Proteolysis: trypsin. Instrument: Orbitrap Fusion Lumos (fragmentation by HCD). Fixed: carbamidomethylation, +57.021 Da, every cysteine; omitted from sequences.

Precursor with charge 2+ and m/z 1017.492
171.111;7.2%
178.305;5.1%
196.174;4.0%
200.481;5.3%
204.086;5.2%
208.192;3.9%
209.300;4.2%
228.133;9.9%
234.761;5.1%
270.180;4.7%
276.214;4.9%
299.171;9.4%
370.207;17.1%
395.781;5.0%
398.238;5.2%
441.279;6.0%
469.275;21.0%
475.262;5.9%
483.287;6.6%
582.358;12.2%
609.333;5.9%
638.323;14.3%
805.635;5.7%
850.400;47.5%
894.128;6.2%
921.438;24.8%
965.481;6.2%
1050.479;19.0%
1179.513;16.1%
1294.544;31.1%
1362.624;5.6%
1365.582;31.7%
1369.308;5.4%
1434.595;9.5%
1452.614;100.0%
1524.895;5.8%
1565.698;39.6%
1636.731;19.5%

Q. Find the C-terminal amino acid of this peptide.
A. Arginine, written R.

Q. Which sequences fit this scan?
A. VAVQAISADEEAPDYGSGVR
How sure: firm

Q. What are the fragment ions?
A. 475.262 (y5), 638.323 (y6), 850.400 (y8), 921.438 (y9), 1050.479 (y10), 1179.513 (y11), 1294.544 (y12), 1365.582 (y13), 1452.614 (y14), 1565.698 (y15), 1636.731 (y16), 171.111 (b2), 270.180 (b3), 398.238 (b4), 469.275 (b5), 582.358 (b6), 1434.595 (y14-H2O), 441.279 (a5), 228.133 (internal-VQ), 299.171 (internal-AVQ), 370.207 (internal-AVQA)

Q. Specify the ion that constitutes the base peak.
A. The m/z 1452.614 peak is y14, meaning the last 14 residues (SADEEAPDYGSGVR), charge 1+.

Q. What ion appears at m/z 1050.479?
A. The ion at m/z 1050.479 is y10, corresponding to the last 10 residues (EAPDYGSGVR), charge 1+.

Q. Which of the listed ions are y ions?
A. y5, y6, y8, y9, y10, y11, y12, y13, y14, y15 and y16.